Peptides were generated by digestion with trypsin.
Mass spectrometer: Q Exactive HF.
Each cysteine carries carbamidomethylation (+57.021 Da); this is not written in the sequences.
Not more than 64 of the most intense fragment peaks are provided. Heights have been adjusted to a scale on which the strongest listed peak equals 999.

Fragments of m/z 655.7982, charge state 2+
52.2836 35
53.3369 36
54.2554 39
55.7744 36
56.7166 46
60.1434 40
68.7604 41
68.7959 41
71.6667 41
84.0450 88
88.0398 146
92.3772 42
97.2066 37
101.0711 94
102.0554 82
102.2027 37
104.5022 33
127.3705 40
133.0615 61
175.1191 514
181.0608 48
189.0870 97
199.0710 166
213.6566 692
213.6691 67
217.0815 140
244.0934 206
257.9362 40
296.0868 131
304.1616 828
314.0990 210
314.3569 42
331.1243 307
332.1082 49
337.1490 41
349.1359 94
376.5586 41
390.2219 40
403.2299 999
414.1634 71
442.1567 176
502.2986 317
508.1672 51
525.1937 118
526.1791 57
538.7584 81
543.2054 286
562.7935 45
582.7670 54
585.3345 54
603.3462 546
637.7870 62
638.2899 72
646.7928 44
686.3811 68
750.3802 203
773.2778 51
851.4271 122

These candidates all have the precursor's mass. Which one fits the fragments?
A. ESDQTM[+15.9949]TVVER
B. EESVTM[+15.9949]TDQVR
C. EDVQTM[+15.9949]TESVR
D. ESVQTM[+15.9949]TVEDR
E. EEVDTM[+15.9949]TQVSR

Chosen: A (ESDQTM[+15.9949]TVVER). In terms of matched b and y ions, the counts are 9 for A, 1 for B, 1 for C, 2 for D and 1 for E.

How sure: 0.99
Explained peaks:
- 84.05: Imm-E-18
- 88.04: Imm-D
- 101.07: Imm-Q
- 102.06: a1
- 175.12: y1
- 189.09: a2
- 199.07: b2-18
- 217.08: b2
- 244.09: DQ internal
- 304.16: y2
- 314.10: b3-18
- 331.12: SDQ internal
- 332.11: b3
- 403.23: y3
- 442.16: b4-18
- 502.30: y4
- 538.76: y9-18^2+
- 543.21: b5-18
- 582.77: y10-17^2+
- 585.33: y5-18
- 603.35: y5
- 646.79: p-18^2+
- 686.38: y6-64
- 750.38: y6
- 851.43: y7